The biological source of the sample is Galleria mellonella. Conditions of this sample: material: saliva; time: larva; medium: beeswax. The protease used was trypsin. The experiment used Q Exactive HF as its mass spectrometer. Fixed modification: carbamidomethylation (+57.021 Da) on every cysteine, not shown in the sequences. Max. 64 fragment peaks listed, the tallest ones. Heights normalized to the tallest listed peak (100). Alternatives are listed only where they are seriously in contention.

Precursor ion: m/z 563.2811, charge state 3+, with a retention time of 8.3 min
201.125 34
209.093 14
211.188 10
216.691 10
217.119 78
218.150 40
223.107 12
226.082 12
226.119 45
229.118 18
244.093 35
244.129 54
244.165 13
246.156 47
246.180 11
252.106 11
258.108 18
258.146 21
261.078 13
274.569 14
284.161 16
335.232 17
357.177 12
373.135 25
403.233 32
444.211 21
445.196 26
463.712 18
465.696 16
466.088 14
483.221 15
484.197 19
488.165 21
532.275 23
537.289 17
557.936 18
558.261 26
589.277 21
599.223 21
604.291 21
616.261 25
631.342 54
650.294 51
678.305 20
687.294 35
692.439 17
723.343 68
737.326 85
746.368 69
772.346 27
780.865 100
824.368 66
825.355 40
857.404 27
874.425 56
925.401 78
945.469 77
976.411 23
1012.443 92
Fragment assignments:
945.469 → y(9)
746.368 → y(7)
723.343 → y(14)^2
874.425 → y(8)
631.342 → y(6)
226.119 → b(2)-NH3
218.150 → y(2)
201.125 → y(2)-NH3
403.233 → y(4)
857.404 → y(8)-NH3
373.135 → int(GAED)
532.275 → y(5)
444.211 → int(AEDK)
258.108 → int(GAE)
537.289 → y(10)^2
483.221 → b(5)-NH3
Matches:
* KNGAEDKAQDVENAAK (99%)
Elemental formula: C68H114N22O28; Precursor error: +2.5 ppm; Matched intensity: 32%; Precursor neutral mass: 1686.821 Da; Order not fixed by the main ion series: K1-N2, G3-D6, N13-A14, A15-K16